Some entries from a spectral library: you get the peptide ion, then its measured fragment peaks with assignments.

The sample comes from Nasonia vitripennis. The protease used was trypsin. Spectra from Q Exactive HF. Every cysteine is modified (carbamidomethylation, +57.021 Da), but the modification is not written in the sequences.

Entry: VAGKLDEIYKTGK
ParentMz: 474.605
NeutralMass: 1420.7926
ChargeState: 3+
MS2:
[120.0806, 80]
[129.1021, 999] "y1-18"
[136.0754, 268] "immonium Y"
[143.1176, 589] "a2"
[147.1123, 111] "y1"
[169.0967, 122]
[171.1124, 290] "b2"
[175.1181, 143]
[186.1233, 310] "y2-18"
[187.1431, 135]
[204.1331, 138] "y2"
[246.1263, 151]
[257.1600, 97] "AGK internal"
[288.2022, 73]
[292.1649, 75] "YK internal"
[298.6729, 105] "y5^2"
[305.1816, 330] "y3"
[355.2176, 80] "y6^2"
[358.1596, 77] "LDE internal"
[370.2440, 166] "AGKL internal"
[388.6880, 75]
[433.2783, 155] "y4"
[441.5796, 96] "y12^3"
[485.2686, 83]
[596.3393, 420] "y5"
[597.8367, 105] "y10^2"
[614.3080, 119]
[617.3340, 105] "y11-18^2"
[626.3497, 347] "y11^2"
[652.8621, 92] "y12-18^2"
[661.8687, 751] "y12^2"
[670.3278, 75]
[674.3433, 138]
[709.4284, 147] "y6"
[713.3848, 190] "b7"
[727.3896, 77]
[734.3624, 105]
[838.4628, 110] "y7"
[953.4882, 330] "y8"
[1066.5729, 274] "y9"
$$$$
Match confidence: almost certain, 99%

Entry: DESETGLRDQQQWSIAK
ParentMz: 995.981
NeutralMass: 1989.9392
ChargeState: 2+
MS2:
[138.0546, 367]
[145.0497, 267]
[147.1131, 295] "y1"
[159.0913, 281] "immonium W"
[163.0598, 459]
[168.0649, 202]
[186.0758, 175]
[204.0865, 799]
[218.1498, 553] "y2"
[302.4580, 139]
[331.2331, 192] "y3"
[366.1369, 178]
[418.2650, 466] "y4"
[604.3452, 213] "y5"
[694.3035, 169] "b12^2"
[765.9001, 90] "y13^2"
[821.8586, 189] "b14-18^2"
[830.8625, 192] "b14^2"
[860.4486, 78] "y7"
[873.9384, 234] "y15^2"
[888.3968, 130] "b8"
[938.4641, 403] "y16^2"
[986.4683, 83]
[986.9650, 308] "p-18^2"
[987.4656, 465] "p-17^2"
[988.4984, 180]
[1003.4307, 212] "b9"
[1121.6000, 76]
[1131.5049, 85] "b10"
[1259.5540, 293] "b11"
[1324.6725, 999]
[1387.5972, 400] "b12"
[1528.7375, 81]
[1545.6993, 77] "a13"
[1573.6891, 303] "b13"
[1660.7153, 157] "b14"
[1746.8008, 86]
[1773.8248, 258] "b15"
[1774.7920, 205]
[1844.8241, 235] "b16"
$$$$
Match confidence: almost certain, 99%

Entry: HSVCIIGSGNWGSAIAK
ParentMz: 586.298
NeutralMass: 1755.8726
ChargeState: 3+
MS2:
[129.1022, 641] "y1-18"
[130.0651, 228]
[130.0865, 154] "y1-17"
[136.0757, 779]
[147.1126, 292] "y1"
[157.1336, 115]
[159.0914, 453] "immonium W"
[173.1284, 225]
[175.1189, 160]
[183.1490, 281]
[185.1650, 100]
[201.1228, 176] "y2-17"
[211.1440, 204]
[218.1495, 176] "y2"
[225.0987, 149] "b2"
[226.1187, 123]
[229.1184, 109]
[242.6015, 108] "b4^2"
[261.1557, 142]
[408.2243, 135]
[473.2442, 999]
[484.1964, 551] "b4"
[546.3244, 442] "y6"
[569.2875, 183] "a5"
[597.2807, 786] "b5"
[606.3023, 287]
[624.2982, 128]
[710.3942, 195]
[711.4290, 107]
[730.3957, 118]
[732.4052, 197] "y7"
[735.3439, 629]
[759.3746, 166]
[767.3837, 115] "b7"
[848.4281, 297]
[903.4697, 115] "y9"
[945.4828, 336]
[1025.4708, 144]
[1030.4956, 145] "y11-17"
[1047.5217, 327] "y11"
$$$$
Match confidence: almost certain, 99%

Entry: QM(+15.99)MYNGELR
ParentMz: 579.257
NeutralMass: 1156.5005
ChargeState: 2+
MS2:
[84.0449, 261] "immonium E-18"
[84.0811, 476]
[86.0968, 889] "immonium L/I"
[101.0713, 233] "a1"
[102.0552, 173] "immonium E"
[104.0529, 189] "immonium M"
[110.0715, 267]
[120.0809, 170]
[129.1021, 999]
[130.0862, 238]
[133.0428, 207]
[136.0753, 361] "immonium Y"
[143.1176, 226]
[147.1124, 402]
[167.0810, 195]
[171.1123, 168]
[171.1489, 110]
[175.1187, 409] "y1"
[194.0915, 105]
[195.0760, 430]
[197.1281, 178]
[215.1384, 255]
[259.0737, 706] "b2-17"
[276.1000, 132] "b2"
[276.1528, 105]
[288.2021, 472] "y2"
[314.1154, 120]
[357.2496, 121]
[390.1139, 257] "b3-17"
[474.2682, 329] "y4"
[538.2514, 554]
[570.2459, 796] "p-18^2"
[570.7545, 409]
[571.2695, 158]
[572.2877, 139]
[588.3080, 647] "y5"
[745.8677, 210]
[751.3712, 633] "y6"
[812.3680, 126]
[882.4138, 753] "y7"
$$$$
Match confidence: almost certain, 99%